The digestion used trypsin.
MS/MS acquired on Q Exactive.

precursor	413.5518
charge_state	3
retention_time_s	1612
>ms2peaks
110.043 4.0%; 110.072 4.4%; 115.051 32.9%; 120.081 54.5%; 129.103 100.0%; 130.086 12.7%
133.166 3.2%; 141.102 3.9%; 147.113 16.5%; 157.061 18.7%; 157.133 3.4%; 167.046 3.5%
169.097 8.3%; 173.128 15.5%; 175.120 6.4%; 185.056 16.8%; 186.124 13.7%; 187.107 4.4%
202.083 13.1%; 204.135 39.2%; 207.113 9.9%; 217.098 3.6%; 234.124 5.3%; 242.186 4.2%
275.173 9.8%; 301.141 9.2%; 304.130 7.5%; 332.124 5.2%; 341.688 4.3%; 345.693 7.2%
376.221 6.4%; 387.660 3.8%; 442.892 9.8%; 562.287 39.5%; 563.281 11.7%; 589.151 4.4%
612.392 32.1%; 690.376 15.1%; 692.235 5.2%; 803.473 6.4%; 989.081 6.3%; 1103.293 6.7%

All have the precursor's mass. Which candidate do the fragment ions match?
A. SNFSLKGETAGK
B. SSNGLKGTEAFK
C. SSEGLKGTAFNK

A

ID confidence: 99%
Peak identities: 120.081 F immonium, 129.103 y1-H2O, 130.086 y1-NH3, 147.113 y1, 185.056 b2-NH3, 186.124 y2-H2O, 187.107 y2-NH3, 202.083 b2, 204.135 y2, 242.186 int LK, 275.173 y3, 332.124 b3-NH3, 345.693 y7++, 376.221 y4, 562.287 y6, 690.376 y7, 803.473 y8